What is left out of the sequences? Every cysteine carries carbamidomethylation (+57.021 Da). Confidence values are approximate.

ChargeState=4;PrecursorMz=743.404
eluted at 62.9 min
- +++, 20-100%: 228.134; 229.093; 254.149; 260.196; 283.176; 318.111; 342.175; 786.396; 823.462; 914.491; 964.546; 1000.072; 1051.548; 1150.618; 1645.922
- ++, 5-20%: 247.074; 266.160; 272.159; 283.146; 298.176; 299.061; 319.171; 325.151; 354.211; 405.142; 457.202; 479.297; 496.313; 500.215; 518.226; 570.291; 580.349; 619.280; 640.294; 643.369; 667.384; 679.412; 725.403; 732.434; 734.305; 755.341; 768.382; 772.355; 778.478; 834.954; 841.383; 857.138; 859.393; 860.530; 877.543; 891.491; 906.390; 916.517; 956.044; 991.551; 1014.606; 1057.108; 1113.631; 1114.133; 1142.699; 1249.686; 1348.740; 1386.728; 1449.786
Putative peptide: LSAMDLNNLAPGKPVTVVVHKPNGEEIK
Posterior probability: 99%
Formula: C131H220N36O40S; Theoretical neutral mass: 2969.6008 Da; Source protein: Aconitate hydratase A (acnA, A0A0K2G845); Protein positions: 696-723; Organism: Nitrospira moscoviensis; Neutral mass: 2969.587 Da
Annotated peaks: y7+ (786.396); y18++ (964.546); internal PGK (283.176); y15++ (823.462); b3-H2O+ (254.149); y8+ (914.491); y19++ (1000.072); internal LNN (342.175); y9+ (1051.548); y15+ (1645.922); y2+ (260.196); internal AMD (318.111); internal NN (229.093); y10+ (1150.618); internal LN (228.134); b3+ (272.159); internal HK (266.160); y11+ (1249.686); internal APGK (354.211); internal SAMD (405.142); y21++ iso1 (1114.133); internal PNGEEI (640.294); internal MD (247.074); internal PGKPV (479.297); y18+++ (643.369); internal DLNN (457.202); internal PVT (298.176); b8+ (859.393); y13++ (725.403); b5-H2O+ (500.215); y7-H2O+ (768.382); y12+ (1348.740); b5+ (518.226); internal PVTVV (496.313); b8-H2O+ (841.383); y13+ (1449.786); y21++ (1113.631); y19-NH3++ (991.551)

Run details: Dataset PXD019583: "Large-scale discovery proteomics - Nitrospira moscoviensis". The sample was obtained from Nitrospira moscoviensis. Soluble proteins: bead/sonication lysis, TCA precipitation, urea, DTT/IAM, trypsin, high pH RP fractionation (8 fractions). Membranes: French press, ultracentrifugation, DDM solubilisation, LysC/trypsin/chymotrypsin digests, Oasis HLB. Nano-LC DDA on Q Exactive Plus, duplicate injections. Experimental condition: run type: fraction series; strain: M-1; genome: NZ_CP011801.1; material: cells; medium: NOB mineral salts medium with nitrite; setting: membrane bioreactor, steady state; extract: soluble protein fraction, high pH reversed-phase fractionated; fraction: high pH fraction 8. Proteolysis was carried out with trypsin.